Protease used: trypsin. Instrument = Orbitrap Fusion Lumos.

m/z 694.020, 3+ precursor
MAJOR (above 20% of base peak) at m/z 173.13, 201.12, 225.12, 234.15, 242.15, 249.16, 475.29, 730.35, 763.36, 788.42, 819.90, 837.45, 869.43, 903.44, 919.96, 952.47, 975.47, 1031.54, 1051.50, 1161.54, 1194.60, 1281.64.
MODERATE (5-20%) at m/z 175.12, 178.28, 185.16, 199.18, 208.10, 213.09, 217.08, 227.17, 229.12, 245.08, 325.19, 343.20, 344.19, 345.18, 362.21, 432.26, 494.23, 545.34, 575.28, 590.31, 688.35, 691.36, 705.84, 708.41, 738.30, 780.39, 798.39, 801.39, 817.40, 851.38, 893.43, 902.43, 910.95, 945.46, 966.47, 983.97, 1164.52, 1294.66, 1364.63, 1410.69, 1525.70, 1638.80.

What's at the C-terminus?
Lysine, i.e. K.

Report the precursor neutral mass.
(m/z − 1.00728) × 3 = 2079.038 Da.

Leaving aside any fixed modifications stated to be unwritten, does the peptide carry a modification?
Yes, modified as follows: deamidation on N14.

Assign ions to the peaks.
[(173.13, "internal TV-CO"), (201.12, "internal TV"), (213.09, "internal DP"), (217.08, "internal ES"), (225.12, "b2-NH3"), (229.12, "internal LD"), (234.15, "y2"), (242.15, "b2"), (245.08, "internal DE"), (325.19, "b3-H2O"), (343.20, "b3"), (344.19, "y3-H2O"), (345.18, "y3-NH3"), (362.21, "y3"), (475.29, "y4"), (494.23, "internal SYKD"), (590.31, "y5"), (688.35, "precursor-NH3³⁺"), (691.36, "y6"), (705.84, "y12²⁺"), (763.36, "y13²⁺"), (788.42, "y7"), (819.90, "y14²⁺"), (869.43, "y15²⁺"), (903.44, "y8"), (910.95, "y16-H2O²⁺"), (919.96, "y16²⁺"), (975.47, "y17-NH3²⁺"), (1031.54, "y9"), (1194.60, "y10"), (1281.64, "y11"), (1410.69, "y12"), (1525.70, "y13"), (1638.80, "y14")]

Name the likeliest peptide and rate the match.
LQTVLDESYKDPTN[Deamidated]LQSK
Match confidence: 99%